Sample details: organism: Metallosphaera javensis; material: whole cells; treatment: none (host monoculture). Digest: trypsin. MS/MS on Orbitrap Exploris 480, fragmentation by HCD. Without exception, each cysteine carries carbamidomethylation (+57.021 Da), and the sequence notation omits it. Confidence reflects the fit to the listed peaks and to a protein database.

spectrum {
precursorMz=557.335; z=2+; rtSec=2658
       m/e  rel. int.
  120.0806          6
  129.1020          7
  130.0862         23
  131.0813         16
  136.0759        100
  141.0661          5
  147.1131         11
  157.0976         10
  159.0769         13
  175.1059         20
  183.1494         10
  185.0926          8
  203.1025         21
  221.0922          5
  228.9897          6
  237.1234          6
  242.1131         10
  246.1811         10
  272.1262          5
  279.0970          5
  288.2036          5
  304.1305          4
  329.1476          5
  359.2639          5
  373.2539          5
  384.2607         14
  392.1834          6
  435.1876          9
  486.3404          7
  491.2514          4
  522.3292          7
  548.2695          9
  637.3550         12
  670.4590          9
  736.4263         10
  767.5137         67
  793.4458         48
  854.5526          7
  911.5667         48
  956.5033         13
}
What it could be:
1. TTGSPIAVIVR - confident
Monoisotopic mass: 1112.6554 Da
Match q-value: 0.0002
Measured neutral mass: 1112.655 Da
Stretches of unproven order: I6-A7, V8-R11
Fragment annotation: 767.5137 is y7, 911.5667 is y9, 203.1025 is b2, 175.1059 is a2, 384.2607 is y7 2+, 242.1131 is b3-H2O, 670.4590 is y6, 185.0926 is b2-H2O, 486.3404 is y4, 854.5526 is y8, 329.1476 is b4-H2O